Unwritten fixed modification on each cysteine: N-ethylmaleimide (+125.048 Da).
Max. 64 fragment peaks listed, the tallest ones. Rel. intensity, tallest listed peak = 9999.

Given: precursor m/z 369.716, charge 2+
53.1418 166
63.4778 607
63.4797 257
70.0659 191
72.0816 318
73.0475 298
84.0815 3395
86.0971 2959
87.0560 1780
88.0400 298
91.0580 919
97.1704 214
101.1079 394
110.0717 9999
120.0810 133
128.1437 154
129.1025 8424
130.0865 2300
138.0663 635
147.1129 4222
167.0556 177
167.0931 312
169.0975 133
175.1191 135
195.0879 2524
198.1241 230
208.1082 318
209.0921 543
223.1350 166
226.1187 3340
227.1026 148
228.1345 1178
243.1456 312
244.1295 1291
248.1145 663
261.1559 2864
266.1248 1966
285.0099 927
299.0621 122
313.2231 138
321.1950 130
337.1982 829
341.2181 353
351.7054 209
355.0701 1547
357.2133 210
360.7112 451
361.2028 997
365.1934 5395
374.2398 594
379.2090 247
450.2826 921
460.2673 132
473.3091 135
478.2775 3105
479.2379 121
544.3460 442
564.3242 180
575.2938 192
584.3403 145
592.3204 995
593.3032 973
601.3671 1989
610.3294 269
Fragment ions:
147.1129	y1
261.1559	y2
374.2398	y3
473.3091	y4
544.3460	y5
601.3671	y6
195.0879	b2
266.1248	b3
365.1934	b4
478.2775	b5
592.3204	b6
129.1025	y1-H2O
130.0865	y1-NH3
243.1456	y2-H2O
244.1295	y2-NH3
357.2133	y3-NH3
584.3403	y6-NH3
248.1145	b3-H2O
460.2673	b5-H2O
575.2938	b6-NH3
167.0931	a2
337.1982	a4
450.2826	a5
564.3242	a6
360.7112	precursor-H2O(2+)
361.2028	precursor-NH3(2+)
228.1345	int. IN
341.2181	int. GAVI
72.0816	immonium V
84.0815	immonium K-NH3
86.0971	immonium L/I
87.0560	immonium N
101.1079	immonium K
110.0717	immonium H
Best hit: HGAVINK
Posterior probability: 99%
Not ruled out: none in contention
Modifications: none | Formula: C32H55N11O9 | Calculated monoisotopic mass: 737.4184 Da | Explained intensity: 82% | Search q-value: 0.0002 | Observed mass: 737.417 Da

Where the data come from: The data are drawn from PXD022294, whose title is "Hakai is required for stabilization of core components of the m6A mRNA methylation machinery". Biological source: Drosophila melanogaster. Sample details: strain: S2R+; material: cells; genotype: control knockdown (lacZ dsRNA). Protease used: trypsin. Instrument and fragmentation method: Q Exactive Plus, HCD.